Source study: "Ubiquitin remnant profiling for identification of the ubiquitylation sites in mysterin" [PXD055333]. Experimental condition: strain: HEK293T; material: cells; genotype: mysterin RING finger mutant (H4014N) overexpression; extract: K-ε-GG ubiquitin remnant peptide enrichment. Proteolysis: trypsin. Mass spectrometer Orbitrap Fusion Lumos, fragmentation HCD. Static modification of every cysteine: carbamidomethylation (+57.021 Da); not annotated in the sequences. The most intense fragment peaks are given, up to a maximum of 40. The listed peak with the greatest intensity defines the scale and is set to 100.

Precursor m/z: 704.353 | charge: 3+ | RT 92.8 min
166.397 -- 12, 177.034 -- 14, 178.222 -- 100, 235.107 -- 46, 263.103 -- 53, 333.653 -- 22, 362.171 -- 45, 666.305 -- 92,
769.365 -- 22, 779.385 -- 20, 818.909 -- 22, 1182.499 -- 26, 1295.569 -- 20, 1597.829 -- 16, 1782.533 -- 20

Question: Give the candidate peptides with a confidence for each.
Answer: DFVLVK(gg)LCQDLPCFSR - confident, 99%

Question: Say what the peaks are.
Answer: 666.305: y5; 263.103: b2; 235.107: a2; 362.171: b3; 1182.499: y9; 769.365: y11²⁺; 818.909: y12²⁺; 333.653: y5²⁺; 779.385: y6; 1295.569: y10

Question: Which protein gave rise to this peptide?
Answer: Histone acetyltransferase type B catalytic subunit (HAT1, O14929), residues 287 to 302.

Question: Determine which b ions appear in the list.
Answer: b2 and b3.